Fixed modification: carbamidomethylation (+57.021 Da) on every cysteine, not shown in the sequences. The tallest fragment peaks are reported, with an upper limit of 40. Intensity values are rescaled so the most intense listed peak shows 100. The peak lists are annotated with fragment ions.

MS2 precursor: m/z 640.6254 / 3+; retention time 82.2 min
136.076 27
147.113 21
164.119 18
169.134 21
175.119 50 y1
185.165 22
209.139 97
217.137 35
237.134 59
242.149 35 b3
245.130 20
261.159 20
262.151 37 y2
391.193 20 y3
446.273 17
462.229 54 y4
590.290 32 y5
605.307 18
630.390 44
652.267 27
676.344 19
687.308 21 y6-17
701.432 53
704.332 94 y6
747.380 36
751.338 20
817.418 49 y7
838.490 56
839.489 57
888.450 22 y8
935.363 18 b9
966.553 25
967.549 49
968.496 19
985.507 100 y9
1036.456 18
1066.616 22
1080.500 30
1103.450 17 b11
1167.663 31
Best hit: AGIMASDCEPALNQAESR
Assignment confidence: secure
PTMs: only the fixed ones | Formula: C76H126N24O30S2 | Mass error: +1.6 ppm | Share of listed intensity explained: 38% | Protein: Neurochondrin (Ncdn, Q9Z0E0) | Protein's organism: Mus musculus | Neutral mass: 1918.854 Da
Likely interfering peptide: HVEDGNVTVQHAALSALR/3 at m/z 639.67, with b2 237.134, y4 446.273, y6 630.390, b6 652.267, y7 701.432, b7 751.338, y8 838.490, y9 966.553

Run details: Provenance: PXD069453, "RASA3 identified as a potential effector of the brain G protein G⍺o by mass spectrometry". Taxonomy: Mus musculus. Whole brain lysate pretreated with GDP or GTPγS; anti-Gαo or control IgG crosslinked-bead IP; short SDS-PAGE gel plug, in-gel trypsin digestion; nanoACQUITY UPLC C18, Q Exactive Plus DDA HCD. Sample details: material: whole brain lysate immunoprecipitate; treatment: anti-Gαo IP, GDP; dose: 100 µM nucleotide; extract: gel plug in-gel tryptic digest. Digest: trypsin. Setup: Q Exactive Plus, HCD.